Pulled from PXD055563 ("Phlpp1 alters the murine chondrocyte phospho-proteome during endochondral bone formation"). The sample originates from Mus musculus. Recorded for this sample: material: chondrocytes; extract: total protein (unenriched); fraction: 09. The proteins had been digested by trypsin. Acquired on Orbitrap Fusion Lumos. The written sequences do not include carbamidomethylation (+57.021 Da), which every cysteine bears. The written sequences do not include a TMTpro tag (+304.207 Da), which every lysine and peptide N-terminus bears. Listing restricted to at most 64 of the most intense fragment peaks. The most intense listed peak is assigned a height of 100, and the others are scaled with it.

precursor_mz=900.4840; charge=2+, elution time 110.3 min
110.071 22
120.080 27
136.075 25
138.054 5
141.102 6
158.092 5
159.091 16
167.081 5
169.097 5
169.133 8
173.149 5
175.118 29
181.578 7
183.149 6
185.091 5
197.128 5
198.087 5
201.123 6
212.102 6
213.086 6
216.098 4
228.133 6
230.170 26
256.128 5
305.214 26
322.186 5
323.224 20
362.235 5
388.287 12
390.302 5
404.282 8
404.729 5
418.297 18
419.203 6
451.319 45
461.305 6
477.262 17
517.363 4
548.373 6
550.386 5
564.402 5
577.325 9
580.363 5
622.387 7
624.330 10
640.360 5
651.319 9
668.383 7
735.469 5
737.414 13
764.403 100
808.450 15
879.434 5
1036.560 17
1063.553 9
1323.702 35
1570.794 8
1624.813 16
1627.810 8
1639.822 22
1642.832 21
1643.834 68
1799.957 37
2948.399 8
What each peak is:
175.118: y1 +R
322.186: y2 +F
651.319: y6
764.403: y7 +L
879.434: y8 +D
1063.553: y10 +AL
1323.702: y12 +FL
362.235: b1 +G
477.262: b2 +D
624.330: b3 +F
737.414: b4 +L
808.450: b5 +A
1036.560: b7 +LD
158.092: y1-NH3
419.203: y3-NH3
1799.957: prec
198.087: internal GGT-H2O
216.098: internal GGT
228.133: internal LGG
120.080: Imm-F
305.214: intact tag
Best hit: GDFLALDLGGTNFR
Confidence: 99%
PTMs: only the fixed ones; Theoretical neutral mass: 1798.9538 Da; Error: -0.2 ppm; Observed mass: 1798.953 Da; Order taken from the database: G9-N12